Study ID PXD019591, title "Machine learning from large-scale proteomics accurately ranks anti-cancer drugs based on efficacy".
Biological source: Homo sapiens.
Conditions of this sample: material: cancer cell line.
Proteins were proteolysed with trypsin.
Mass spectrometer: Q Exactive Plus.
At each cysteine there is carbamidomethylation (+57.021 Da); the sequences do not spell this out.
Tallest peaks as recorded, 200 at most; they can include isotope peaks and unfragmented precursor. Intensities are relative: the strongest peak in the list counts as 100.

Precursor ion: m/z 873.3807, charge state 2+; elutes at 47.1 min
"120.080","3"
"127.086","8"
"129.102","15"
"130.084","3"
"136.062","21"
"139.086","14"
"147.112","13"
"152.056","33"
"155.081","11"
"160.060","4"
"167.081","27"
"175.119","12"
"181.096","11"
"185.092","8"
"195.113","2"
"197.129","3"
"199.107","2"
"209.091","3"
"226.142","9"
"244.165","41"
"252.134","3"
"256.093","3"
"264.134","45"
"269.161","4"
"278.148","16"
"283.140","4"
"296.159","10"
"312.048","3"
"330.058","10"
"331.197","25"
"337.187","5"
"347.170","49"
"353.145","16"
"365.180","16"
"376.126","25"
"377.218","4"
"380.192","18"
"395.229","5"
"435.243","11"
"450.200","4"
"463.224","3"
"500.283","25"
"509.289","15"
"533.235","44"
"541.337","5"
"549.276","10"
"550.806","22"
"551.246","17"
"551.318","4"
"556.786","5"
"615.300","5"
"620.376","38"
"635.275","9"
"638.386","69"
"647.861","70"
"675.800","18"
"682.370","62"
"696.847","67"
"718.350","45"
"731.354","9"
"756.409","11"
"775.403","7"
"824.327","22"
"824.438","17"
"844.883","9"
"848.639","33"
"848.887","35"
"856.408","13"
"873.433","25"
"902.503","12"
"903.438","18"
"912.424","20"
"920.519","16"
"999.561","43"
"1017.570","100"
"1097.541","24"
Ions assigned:
- y1 +K, 147.112
- y2 +P, 244.165
- y6, 718.350
- y8 +GQ, 903.438
- y10 +PP, 1097.541
- y10^2+, 549.276
- y13^2+ +PPT, 696.847
- y15^2+ +ES[Phospho], 844.883
- y1-H2O, 129.102
- y6-H3PO4, 620.376
- y9-H3PO4, 902.503
- y10-H3PO4, 999.561
- y10-H3PO4^2+, 500.283
- y11-H3PO4^2+, 550.806
- y13-H3PO4^2+, 647.861
- y14-H3PO4^2+, 731.354
- b3-H3PO4, 256.093
- b4-H3PO4, 353.145
- b5-H3PO4, 450.200
- b6-H3PO4, 551.246
- int PPG, 252.134
- int PPT-H2O, 278.148
- int PGQ, 283.140
- int PPT, 296.159
- int PPGQ, 380.192
Possible peptides: {"GES[Phospho]PPTPPGQPPIS[Phospho]PK": 0.70, "GES[Phospho]PPT[Phospho]PPGQPPISPK": 0.25}
Same sequence; the site is what is uncertain.
From protein: Phosphatidylinositol 3,4,5-trisphosphate 5-phosphatase 1 (INPP5D, Q92835)
Protein positions: 958-973
Species: Homo sapiens
Precursor neutral mass: 1744.747 Da